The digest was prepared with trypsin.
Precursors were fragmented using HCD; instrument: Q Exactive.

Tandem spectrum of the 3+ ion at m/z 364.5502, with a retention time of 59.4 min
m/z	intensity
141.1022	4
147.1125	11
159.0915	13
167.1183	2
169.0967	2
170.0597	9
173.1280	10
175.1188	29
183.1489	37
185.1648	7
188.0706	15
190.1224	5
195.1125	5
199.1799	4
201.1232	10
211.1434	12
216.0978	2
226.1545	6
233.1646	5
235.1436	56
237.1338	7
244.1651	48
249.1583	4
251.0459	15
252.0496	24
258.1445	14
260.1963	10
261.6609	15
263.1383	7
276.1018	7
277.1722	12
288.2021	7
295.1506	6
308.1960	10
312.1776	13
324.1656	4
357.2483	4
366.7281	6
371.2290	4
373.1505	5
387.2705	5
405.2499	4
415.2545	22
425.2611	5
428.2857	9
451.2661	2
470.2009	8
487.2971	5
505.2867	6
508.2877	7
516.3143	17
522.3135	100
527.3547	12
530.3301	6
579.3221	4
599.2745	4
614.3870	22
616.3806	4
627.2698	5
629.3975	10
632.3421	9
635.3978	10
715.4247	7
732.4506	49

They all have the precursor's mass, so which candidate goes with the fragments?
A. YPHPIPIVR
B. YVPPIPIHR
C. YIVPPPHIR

B.

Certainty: near certain
Fragment matches: 522.3135: y4 | 235.1436: a2 | 732.4506: y6 | 183.1489: internal PI-CO | 175.1188: y1 | 415.2545: y7²⁺ | 261.6609: y4²⁺ | 312.1776: y2 | 211.1434: internal PI | 277.1722: y7³⁺ | 635.3978: y5 | 308.1960: internal PPI | 263.1383: b2 | 715.4247: y6-NH3 | 366.7281: y6²⁺ | 295.1506: y2-NH3 | 505.2867: y4-NH3 | 425.2611: y3 | 195.1125: internal PP | 405.2499: internal PPIP | 167.1183: internal PP-CO